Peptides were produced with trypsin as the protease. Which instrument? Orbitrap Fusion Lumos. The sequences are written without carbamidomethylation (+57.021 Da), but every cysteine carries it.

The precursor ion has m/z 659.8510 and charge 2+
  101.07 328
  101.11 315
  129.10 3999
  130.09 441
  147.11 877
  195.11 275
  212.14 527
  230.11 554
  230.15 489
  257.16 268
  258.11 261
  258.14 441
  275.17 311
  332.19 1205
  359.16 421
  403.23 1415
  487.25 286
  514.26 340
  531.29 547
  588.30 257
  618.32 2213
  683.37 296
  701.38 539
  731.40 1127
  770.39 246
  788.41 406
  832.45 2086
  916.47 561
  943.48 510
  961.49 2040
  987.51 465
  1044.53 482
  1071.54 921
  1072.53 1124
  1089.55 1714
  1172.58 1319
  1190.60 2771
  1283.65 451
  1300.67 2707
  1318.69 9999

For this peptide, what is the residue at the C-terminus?
That is lysine (K).

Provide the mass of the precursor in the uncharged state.
1317.687 Da. Working: subtract the proton mass 1.00728 from the m/z, then multiply by 2.

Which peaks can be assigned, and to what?
m/z 147.11: y1
m/z 275.17: y2
m/z 332.19: y3
m/z 403.23: y4
m/z 531.29: y5
m/z 618.32: y6
m/z 731.40: y7
m/z 832.45: y8
m/z 961.49: y9
m/z 1089.55: y10
m/z 1190.60: y11
m/z 230.15: b2
m/z 487.25: b4
m/z 588.30: b5
m/z 701.38: b6
m/z 788.41: b7
m/z 916.47: b8
m/z 987.51: b9
m/z 1044.53: b10
m/z 1172.58: b11
m/z 129.10: y1-H2O
m/z 130.09: y1-NH3
m/z 257.16: y2-H2O
m/z 258.14: y2-NH3
m/z 514.26: y5-NH3
m/z 943.48: y9-H2O
m/z 1071.54: y10-H2O
m/z 1072.53: y10-NH3
m/z 212.14: b2-H2O
m/z 683.37: b6-H2O
m/z 101.11: a1
m/z 1318.69: precursor
m/z 230.11: int(TQ)
m/z 258.11: int(QE)
m/z 359.16: int(TQE)
m/z 101.07: Q immonium

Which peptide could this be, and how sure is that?
#1 KTQETLSQAGQK, 99%